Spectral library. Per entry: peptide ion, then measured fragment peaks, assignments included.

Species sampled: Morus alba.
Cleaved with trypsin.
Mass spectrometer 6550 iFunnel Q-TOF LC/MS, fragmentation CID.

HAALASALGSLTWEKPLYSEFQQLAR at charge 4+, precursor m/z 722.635
60.043 5 S immonium
70.063 8 P immonium
72.080 5
84.043 11 E-H2O immonium
84.079 7
86.095 100 L/I immonium
110.071 10 H immonium
120.079 14 F immonium
129.101 11
132.078 10
136.074 15 Y immonium
159.090 25 W immonium
175.118 7 y1
209.100 5 b2
239.102 9
240.127 7
246.155 11 y2
256.160 7
302.664 9 b7-H2O^2+
318.182 8
382.206 5
385.205 7
393.218 7 b4
398.197 5
431.228 11 b10-H2O^2+
436.661 7
464.260 7 b5
472.227 6
487.298 8 y4
487.770 9 b11-H2O^2+
488.233 5
509.211 6
533.278 10 b6-H2O
571.277 7 y9^2+
604.320 7 b7-H2O
606.321 5
615.344 6
622.326 16 b7
637.396 9
642.804 7
670.031 9
693.322 7
715.375 5
718.160 5
718.376 11 y18^3+
735.406 6 b8
762.428 15 y6
802.737 8
804.925 7 y13^2+
823.727 6
856.749 7
874.983 7
879.468 9 b10
898.460 6
900.446 5
941.509 8
948.497 11 y15^2+
978.508 6 y8
990.019 6 b19-H2O^2+
1048.529 6 y17^2+
1063.537 8 b20^2+
1068.050 6 y18-H2O^2+
1077.065 11 y18^2+
1351.694 7 y11
Assignment confidence: high

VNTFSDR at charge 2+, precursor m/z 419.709
55.053 7
72.080 100 V immonium
84.079 10
86.097 7
110.071 4
126.055 3
157.096 14
157.134 9
168.111 4
175.118 17 y1
186.120 11
197.092 9 b2-NH3
198.089 7
214.119 22 b2
240.171 12
252.134 5
254.112 10 y4-NH3^2+
276.081 4
288.191 4
294.012 9
298.140 9 b3-NH3
304.142 5 y5-H2O^2+
315.167 3 b3
318.180 3
318.685 5
327.205 4
330.030 4
342.867 4
344.019 4
356.394 7
359.103 7
361.166 22 y6-H2O^2+
371.159 6
373.191 5
375.573 3
375.719 5
377.179 15 y3
381.180 8
385.547 11
389.182 3
393.172 8
397.701 8
402.686 10
403.370 3
410.211 3
410.647 3
410.696 24
411.195 29 parent-NH3^2+
411.246 7
411.683 4
415.459 8
456.210 10
509.600 3
523.303 3
524.251 11 y4
559.185 3
625.291 43 y5
648.363 3
654.364 5
674.335 5
678.266 6
722.298 11
739.338 13 y6
740.361 4
Assignment confidence: fairly high

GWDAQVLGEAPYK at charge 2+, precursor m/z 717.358
84.079 21 K-NH3 immonium
85.037 18
86.095 41 L/I immonium
101.069 20 Q immonium
130.063 46
130.084 18 y1-NH3
131.040 22
132.080 45
147.111 29 y1
159.087 19
174.121 12
187.081 47
204.133 29
216.118 31
227.083 14
244.107 100 b2
299.171 14 int AQV
300.146 16
315.130 14 int DAQ
315.169 17
333.180 13
341.210 12
359.134 95 b3
369.207 14
372.149 17
407.228 97 y3
425.223 13
426.212 12
429.187 17
430.169 61 b4
447.195 18
471.220 25
478.264 61 y4
479.277 12
516.758 20
530.232 15
541.217 21
556.267 12
558.215 15
567.317 12
607.302 38 y5
616.827 41
646.852 18
657.297 37 b6
664.330 75 y6
665.322 47
709.342 12
710.373 15
753.361 14 b7-NH3
770.390 41 b7
771.379 14
777.414 99 y7
799.403 16
876.476 52 y8
900.342 15
911.465 13
956.446 38 b9
1003.385 33
1004.539 31 y9
1075.579 21 y10
1137.057 12
1190.592 29 y11
1191.611 14
1318.673 13
Assignment confidence: high